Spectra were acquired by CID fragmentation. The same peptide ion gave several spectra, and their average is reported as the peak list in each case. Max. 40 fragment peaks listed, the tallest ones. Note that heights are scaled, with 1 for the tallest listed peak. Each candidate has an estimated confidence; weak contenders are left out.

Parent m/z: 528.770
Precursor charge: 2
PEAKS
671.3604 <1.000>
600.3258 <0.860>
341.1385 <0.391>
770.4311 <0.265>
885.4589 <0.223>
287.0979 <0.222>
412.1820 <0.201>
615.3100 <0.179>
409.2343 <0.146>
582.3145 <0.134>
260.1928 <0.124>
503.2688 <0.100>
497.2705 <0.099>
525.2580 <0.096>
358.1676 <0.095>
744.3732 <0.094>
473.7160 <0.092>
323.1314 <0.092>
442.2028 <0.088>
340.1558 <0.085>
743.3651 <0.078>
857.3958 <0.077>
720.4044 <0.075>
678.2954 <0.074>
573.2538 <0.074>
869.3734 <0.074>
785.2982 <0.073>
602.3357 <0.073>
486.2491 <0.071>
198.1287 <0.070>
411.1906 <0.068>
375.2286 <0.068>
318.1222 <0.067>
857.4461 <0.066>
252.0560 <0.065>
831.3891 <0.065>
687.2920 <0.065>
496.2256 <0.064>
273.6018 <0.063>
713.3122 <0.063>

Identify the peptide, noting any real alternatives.
GNDVAPQDLK (prob. 99%)

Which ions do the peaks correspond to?
y2: 260.1928
b3: 287.0979
internal PQD: 341.1385
y3: 375.2286
internal APQD: 412.1820
y4-NH3: 486.2491
y4: 503.2688
y5-H2O: 582.3145
y5: 600.3258
y6: 671.3604
y7: 770.4311
y8: 885.4589

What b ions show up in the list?
b3.